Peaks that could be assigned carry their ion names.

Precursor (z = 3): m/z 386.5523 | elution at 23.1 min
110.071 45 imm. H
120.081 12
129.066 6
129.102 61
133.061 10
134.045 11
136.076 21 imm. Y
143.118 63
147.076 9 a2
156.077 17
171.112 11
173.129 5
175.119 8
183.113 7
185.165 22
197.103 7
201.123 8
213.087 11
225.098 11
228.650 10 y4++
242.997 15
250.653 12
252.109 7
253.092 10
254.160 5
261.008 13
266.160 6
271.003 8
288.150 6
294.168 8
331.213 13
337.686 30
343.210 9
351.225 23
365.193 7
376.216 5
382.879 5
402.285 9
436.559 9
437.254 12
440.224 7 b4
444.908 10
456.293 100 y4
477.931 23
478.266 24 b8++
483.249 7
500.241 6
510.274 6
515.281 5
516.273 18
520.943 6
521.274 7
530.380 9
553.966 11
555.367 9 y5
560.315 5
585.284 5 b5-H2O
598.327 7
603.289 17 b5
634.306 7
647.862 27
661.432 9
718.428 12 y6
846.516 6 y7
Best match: SSHKYVPRAI
Reliability: 99%
Competing matches: none in contention
Elemental formula: C52H84N16O14
Calculated mass: 1156.6353 Da
Precursor error: -0.2 ppm
Share of listed intensity explained: 29%
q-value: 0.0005
Protein: Tubulin beta-3 chain (TUBB3, Q13509)
Protein positions: 55-64
Species: Homo sapiens
Residues whose order the peaks leave open: S1-H3, P7-R8, A9-I10

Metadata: The study's record names Escherichia coli and Homo sapiens. Recorded for this sample: strain: A549; material: cells. Proteolytic digestion was not part of the sample preparation. The spectra come from Orbitrap Exploris 480, and fragmentation was by HCD.